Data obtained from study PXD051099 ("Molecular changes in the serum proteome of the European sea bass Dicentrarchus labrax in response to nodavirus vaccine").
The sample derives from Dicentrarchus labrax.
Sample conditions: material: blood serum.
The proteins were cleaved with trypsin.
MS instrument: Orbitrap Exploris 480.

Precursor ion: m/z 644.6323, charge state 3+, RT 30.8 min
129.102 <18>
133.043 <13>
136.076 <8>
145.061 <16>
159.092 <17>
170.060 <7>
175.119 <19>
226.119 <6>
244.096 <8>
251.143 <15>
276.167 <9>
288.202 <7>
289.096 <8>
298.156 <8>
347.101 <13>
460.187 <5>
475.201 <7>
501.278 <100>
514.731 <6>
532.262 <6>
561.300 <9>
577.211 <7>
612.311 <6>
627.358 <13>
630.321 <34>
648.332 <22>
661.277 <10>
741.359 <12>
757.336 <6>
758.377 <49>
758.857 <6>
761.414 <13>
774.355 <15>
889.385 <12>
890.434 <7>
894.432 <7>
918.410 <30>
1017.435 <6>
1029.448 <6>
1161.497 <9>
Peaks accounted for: 175.12 is y1 | 288.20 is y2 | 561.30 is y5 | 648.33 is y6 | 761.41 is y7 | 145.06 is b2 | 630.32 is y6-H2O | 136.08 is Imm-Y
Rank 1: SGGGGTPNHNYELSGSELR
Confidence: 90%
Mods: none | Molecular formula: C79H122N26O31 | Theoretical neutral mass: 1930.8769 Da | Bonds covered: 6 of 18 | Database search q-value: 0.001 | Protein match: Uncharacterized protein (LOC127362983, A0A8C4DQW5) | Protein positions: 24-42 | Species: Dicentrarchus labrax | Measured neutral mass: 1930.875 Da